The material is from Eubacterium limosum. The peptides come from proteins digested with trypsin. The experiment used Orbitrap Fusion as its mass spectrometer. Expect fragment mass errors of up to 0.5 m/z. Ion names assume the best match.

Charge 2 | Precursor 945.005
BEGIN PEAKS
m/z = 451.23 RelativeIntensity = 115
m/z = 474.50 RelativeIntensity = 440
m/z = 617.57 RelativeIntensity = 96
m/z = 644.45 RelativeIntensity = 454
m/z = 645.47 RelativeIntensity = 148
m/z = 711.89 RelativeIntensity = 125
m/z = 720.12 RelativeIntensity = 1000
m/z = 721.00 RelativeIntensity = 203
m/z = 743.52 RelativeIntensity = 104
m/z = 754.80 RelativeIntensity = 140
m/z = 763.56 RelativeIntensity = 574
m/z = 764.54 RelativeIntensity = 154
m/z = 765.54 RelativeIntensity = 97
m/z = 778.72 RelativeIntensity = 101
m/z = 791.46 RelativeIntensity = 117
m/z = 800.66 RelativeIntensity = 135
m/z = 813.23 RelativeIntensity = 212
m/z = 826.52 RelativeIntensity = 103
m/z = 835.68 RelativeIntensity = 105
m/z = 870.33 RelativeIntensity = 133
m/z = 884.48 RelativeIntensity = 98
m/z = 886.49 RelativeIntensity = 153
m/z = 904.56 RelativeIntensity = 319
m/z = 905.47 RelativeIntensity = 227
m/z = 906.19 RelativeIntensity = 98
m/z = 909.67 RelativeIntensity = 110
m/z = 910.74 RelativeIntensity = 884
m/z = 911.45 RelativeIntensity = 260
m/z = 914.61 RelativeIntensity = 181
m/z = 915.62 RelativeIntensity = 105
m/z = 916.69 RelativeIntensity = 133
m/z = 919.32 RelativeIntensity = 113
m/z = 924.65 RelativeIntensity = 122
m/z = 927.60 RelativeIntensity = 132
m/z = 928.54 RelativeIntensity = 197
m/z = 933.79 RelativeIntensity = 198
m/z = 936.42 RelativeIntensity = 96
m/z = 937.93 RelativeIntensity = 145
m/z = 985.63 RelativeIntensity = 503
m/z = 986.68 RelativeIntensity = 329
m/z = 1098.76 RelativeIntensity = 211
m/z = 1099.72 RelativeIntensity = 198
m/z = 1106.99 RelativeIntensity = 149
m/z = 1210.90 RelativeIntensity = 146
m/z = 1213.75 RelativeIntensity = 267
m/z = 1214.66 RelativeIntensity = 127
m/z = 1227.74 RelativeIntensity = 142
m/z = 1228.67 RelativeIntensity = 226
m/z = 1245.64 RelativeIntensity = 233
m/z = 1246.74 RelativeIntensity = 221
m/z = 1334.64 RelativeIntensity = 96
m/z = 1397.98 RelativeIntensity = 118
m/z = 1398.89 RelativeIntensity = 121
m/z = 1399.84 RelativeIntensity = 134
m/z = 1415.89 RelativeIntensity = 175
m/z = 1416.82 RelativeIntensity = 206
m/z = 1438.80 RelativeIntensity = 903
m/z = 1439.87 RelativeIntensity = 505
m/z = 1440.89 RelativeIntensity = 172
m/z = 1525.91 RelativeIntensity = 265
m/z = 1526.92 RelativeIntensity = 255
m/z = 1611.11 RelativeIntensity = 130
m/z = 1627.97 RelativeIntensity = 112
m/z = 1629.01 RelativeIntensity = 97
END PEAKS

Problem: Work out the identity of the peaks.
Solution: 451.23 -> b4, 474.50 -> y4, 644.45 -> y6, 645.47 -> y6 13C, 720.12 -> y14^2, 743.52 -> y7, 763.56 -> y15^2, 791.46 -> b7, 800.66 -> y8, 813.23 -> y16^2, 886.49 -> b8-H2O, 904.56 -> b8, 905.47 -> b8 13C, 914.61 -> y9, 915.62 -> y9 13C, 985.63 -> y10, 986.68 -> y10 13C, 1098.76 -> y11, 1213.75 -> y12, 1214.66 -> y12 13C, 1227.74 -> b12-H2O, 1228.67 -> b12-NH3, 1245.64 -> b12, 1246.74 -> b12 13C, 1415.89 -> b14, 1438.80 -> y14, 1439.87 -> y14 13C, 1525.91 -> y15, 1526.92 -> y15 13C, 1627.97 -> b16, 1629.01 -> b16 13C

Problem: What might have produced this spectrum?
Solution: {"YTVSPQDIANGVGILVDK": "confident"}